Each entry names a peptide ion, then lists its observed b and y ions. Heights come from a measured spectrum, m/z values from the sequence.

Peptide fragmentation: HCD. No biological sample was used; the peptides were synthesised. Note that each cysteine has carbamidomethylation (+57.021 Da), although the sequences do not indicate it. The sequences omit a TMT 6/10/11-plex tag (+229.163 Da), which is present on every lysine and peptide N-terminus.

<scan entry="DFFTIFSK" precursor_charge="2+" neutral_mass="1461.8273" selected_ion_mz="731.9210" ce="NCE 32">
<productMz>345.197 376.276 463.308 492.266 610.376 639.334 723.460 740.382 824.508 853.466 971.576 1000.534 1087.566 1118.645</productMz>
<rel_int>999 480 619 559 929 549 719 679 579 470 340 290 90 330</rel_int>
<ann>"b1" "y1" "y2" "b2" "y3" "b3" "y4" "b4" "y5" "b5" "y6" "b6" "b7" "y7"</ann>
</scan>

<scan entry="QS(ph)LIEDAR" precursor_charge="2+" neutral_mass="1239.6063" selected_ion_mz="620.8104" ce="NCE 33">
<productMz>175.119 246.156 358.229 361.183 490.226 525.227 603.310 716.394 751.395 880.438 995.465</productMz>
<rel_int>100 999 70 50 40 20 20 60 30 20 110</rel_int>
<ann>"y1" "y2" "b1" "y3" "y4" "b2" "y5" "y6" "b4" "b5" "b6"</ann>
</scan>

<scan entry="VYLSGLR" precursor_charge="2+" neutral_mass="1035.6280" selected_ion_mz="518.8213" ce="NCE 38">
<productMz>175.119 288.203 329.239 345.224 432.257 492.302 545.341 605.386 692.418 708.404 749.440 862.524</productMz>
<rel_int>999 30 519 70 120 519 150 350 290 569 899 220</rel_int>
<ann>"y1" "y2" "b1" "y3" "y4" "b2" "y5" "b3" "b4" "y6" "b5" "b6"</ann>
</scan>

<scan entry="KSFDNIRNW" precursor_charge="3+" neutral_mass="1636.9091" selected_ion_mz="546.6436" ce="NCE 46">
<productMz>205.097 294.218 319.140 337.734 411.268 468.781 475.241 525.803 582.345 587.428 588.325 702.368 817.395 936.555 1050.598</productMz>
<rel_int>50 40 30 80 70 999 60 450 130 40 50 240 30 60 60</rel_int>
<ann>"y1" "b1^2+" "y2" "b2^2+" "b3^2+" "b4^2+" "y3" "b5^2+" "b6^2+" "b1" "y4" "y5" "y6" "b4" "b5"</ann>
</scan>

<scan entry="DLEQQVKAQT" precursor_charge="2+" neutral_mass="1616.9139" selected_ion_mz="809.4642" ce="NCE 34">
<productMz>345.197 458.281 587.324 650.387 676.419 685.906 715.382 749.935 775.488 843.441 903.546 942.509 1031.605 1160.647 1273.731 1299.767</productMz>
<rel_int>729 270 490 999 380 519 310 719 210 539 120 410 140 100 110 30</rel_int>
<ann>"b1" "b2" "b3" "b7^2+" "y4" "b8^2+" "b4" "b9^2+" "y5" "b5" "y6" "b6" "y7" "y8" "y9" "b7"</ann>
</scan>

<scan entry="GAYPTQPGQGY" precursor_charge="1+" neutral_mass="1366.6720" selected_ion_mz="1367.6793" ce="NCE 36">
<productMz>182.081 287.192 358.229 367.161 521.292 618.345 719.393 847.451 1001.525 1129.584</productMz>
<rel_int>30 180 819 20 999 80 230 260 20 30</rel_int>
<ann>"y1" "b1" "b2" "y3" "b3" "b4" "b5" "b6" "b8" "b9"</ann>
</scan>

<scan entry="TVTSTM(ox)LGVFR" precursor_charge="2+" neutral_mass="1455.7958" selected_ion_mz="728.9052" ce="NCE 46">
<productMz>175.119 322.187 331.218 421.256 430.286 478.277 531.334 591.361 618.366 719.414 866.449</productMz>
<rel_int>999 150 849 50 519 180 420 200 300 380 40</rel_int>
<ann>"y1" "y2" "b1" "y3" "b2" "y4" "b3" "y5" "b4" "b5" "b6"</ann>
</scan>

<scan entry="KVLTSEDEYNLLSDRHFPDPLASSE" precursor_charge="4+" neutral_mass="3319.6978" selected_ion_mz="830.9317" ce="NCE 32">
<productMz>148.060 235.092 322.124 343.752 393.162 400.294 450.818 558.855 603.298 616.369 628.307 741.407 762.422 787.093 815.378 819.443 836.116 868.467 875.985 906.810 932.527 939.160 976.855 1000.534 1033.557 1180.137</productMz>
<rel_int>106 149 42 42 21 42 42 42 276 85 42 106 128 383 85 234 489 42 213 999 42 64 85 64 85 42</rel_int>
<ann>"y1" "y2" "y3" "b2^2+" "y4" "b3^2+" "b4^2+" "b6^2+" "y6" "b7^2+" "y11^2+" "b15^3+" "b9^2+" "b16^3+" "y8" "b10^2+" "b17^3+" "b18^3+" "b11^2+" "b19^3+" "b12^2+" "b20^3+" "b21^3+" "b22^3+" "b14^2+" "b16^2+"</ann>
</scan>

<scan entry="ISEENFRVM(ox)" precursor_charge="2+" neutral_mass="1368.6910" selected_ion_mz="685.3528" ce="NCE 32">
<productMz>166.053 265.122 343.254 421.223 430.286 553.296 559.329 568.291 602.830 682.334 688.371 802.414 811.377 940.419 949.483 1027.451</productMz>
<rel_int>150 120 440 20 140 999 300 30 300 130 430 579 80 50 250 290</rel_int>
<ann>"y1" "y2" "b1" "y3" "b2" "b7^2+" "b3" "y4" "b8^2+" "y5" "b4" "b5" "y6" "y7" "b6" "y8"</ann>
</scan>

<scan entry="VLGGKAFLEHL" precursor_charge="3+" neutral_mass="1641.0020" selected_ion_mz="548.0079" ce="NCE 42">
<productMz>132.102 269.161 329.239 398.203 442.323 457.315 492.834 499.344 511.287 556.366 566.368 622.910 657.393 687.431</productMz>
<rel_int>20 400 220 40 100 320 689 40 10 30 999 470 10 490</rel_int>
<ann>"y1" "y2" "b1" "y3" "b2" "b5^2+" "b6^2+" "b3" "y4" "b4" "b7^2+" "b8^2+" "y10^2+" "b9^2+"</ann>
</scan>

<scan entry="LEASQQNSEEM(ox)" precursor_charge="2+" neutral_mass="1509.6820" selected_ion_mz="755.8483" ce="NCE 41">
<productMz>166.053 295.096 343.254 424.138 472.297 543.334 630.366 758.425 886.483 1000.526 1216.601</productMz>
<rel_int>839 150 420 30 999 809 679 539 290 180 30</rel_int>
<ann>"y1" "y2" "b1" "y3" "b2" "b3" "b4" "b5" "b6" "b7" "b9"</ann>
</scan>